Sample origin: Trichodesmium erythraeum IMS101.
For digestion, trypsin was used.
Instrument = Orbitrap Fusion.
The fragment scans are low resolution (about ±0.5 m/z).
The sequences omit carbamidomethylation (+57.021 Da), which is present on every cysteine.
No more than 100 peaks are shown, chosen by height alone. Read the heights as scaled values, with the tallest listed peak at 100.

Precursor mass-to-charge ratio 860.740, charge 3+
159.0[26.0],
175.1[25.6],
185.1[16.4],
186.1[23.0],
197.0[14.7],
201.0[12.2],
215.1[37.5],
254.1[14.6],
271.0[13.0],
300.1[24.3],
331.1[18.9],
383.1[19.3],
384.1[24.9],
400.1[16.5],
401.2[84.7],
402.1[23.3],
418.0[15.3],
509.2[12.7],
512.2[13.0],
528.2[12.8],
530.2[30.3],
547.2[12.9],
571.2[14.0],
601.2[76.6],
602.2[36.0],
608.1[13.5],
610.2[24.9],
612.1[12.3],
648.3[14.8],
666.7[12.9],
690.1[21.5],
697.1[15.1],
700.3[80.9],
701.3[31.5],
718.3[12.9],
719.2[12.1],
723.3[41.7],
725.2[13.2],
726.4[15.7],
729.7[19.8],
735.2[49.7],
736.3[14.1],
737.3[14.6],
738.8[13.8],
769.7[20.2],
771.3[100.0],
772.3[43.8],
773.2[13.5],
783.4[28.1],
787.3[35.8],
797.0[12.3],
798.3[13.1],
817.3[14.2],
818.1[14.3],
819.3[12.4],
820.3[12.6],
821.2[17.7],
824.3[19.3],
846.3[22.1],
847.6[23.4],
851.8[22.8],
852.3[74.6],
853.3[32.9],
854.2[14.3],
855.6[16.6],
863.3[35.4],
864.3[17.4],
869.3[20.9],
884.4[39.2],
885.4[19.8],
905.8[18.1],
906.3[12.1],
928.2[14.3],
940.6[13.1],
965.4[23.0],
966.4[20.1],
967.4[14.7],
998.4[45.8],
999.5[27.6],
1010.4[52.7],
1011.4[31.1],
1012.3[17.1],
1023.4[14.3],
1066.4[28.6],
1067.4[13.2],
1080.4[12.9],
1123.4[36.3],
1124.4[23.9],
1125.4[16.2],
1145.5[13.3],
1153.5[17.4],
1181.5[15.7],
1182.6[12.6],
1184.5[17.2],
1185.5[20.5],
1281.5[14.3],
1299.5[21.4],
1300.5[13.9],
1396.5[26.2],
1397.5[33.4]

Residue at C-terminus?
Arginine, i.e. R.

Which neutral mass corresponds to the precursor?
Taking the proton mass 1.00728 off the m/z and then multiplying by 3 gives 2579.198 Da.

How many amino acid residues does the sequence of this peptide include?
The peptide has 23 residues.

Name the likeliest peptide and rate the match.
NANVEILDEDGSTVLFQSTEENR
Reliability: 99%

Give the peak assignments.
b8-NH3 852.3, y8 1010.4, y6 735.2, b9 998.4, y9 1123.4, y7 863.3, b8-NH3 iso1 853.3, y8 iso1 1011.4, y4-NH3 530.2, b9 iso1 999.5, y1 175.1, b3 300.1, y9 iso1 1124.4, b2 186.1, y7-NH3 846.3, b8 869.3, y7 iso1 864.3, y3-H2O 400.1, a7 726.4, y3 418.0, y5 648.3, b7-NH3 737.3, y2-H2O 271.0, y4 547.2, b5 528.2

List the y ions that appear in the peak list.
y1, y3, y4, y5, y6, y7, y8 and y9.

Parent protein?
Peptidase-like (Tery_1974, Q113U9), residues 692 to 714 (not unique: other genes encoding it, 1).

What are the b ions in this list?
b2, b3, b5, b8 and b9.

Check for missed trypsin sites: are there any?
No missed sites.